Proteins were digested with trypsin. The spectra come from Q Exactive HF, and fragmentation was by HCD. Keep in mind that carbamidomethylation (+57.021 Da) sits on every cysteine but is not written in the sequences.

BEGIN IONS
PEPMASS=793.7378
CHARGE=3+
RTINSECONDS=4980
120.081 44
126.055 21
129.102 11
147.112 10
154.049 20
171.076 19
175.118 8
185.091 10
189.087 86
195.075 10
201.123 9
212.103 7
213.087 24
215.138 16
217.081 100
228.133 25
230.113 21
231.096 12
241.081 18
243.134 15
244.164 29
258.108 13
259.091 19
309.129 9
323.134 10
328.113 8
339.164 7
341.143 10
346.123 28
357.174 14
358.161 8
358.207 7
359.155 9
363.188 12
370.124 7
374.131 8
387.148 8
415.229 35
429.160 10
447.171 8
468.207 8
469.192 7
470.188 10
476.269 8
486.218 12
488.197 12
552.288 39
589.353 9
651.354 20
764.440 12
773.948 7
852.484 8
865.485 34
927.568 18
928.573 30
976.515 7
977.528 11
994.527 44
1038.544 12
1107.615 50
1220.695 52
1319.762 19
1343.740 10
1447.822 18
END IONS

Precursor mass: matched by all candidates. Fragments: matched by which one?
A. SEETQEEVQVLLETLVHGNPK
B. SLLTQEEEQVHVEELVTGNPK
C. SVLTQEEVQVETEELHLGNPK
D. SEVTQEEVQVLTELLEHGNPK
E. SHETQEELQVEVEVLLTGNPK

A

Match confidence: high
Ions assigned:
m/z 217.081: b2
m/z 189.087: a2
m/z 1220.695: y11
m/z 1107.615: y10
m/z 994.527: y9
m/z 552.288: y5
m/z 415.229: y4
m/z 865.485: y8
m/z 244.164: y2
m/z 346.123: b3
m/z 228.133: int VQ
m/z 213.087: int ET-H2O
m/z 230.113: int TQ
m/z 651.354: y6
m/z 1319.762: y12
m/z 259.091: int EE
m/z 241.081: int EE-H2O
m/z 1447.822: y13
m/z 215.138: int TL
m/z 243.134: int LE
m/z 357.174: int EVQ
m/z 258.108: int QE
m/z 486.218: int QEEV
m/z 231.096: int ET
m/z 764.440: y7
m/z 488.197: int EETQ
m/z 129.102: y1-H2O
m/z 341.143: int ETQ-H2O
m/z 147.112: y1
m/z 429.160: b4-H2O
m/z 359.155: int ETQ
m/z 309.129: int HGN
m/z 447.171: b4
m/z 358.161: int EEV
m/z 328.113: b3-H2O
m/z 387.148: int QEE
m/z 773.948: y14++
m/z 212.103: int NP
m/z 358.207: y3
m/z 339.164: int EVQ-H2O
m/z 976.515: y9-H2O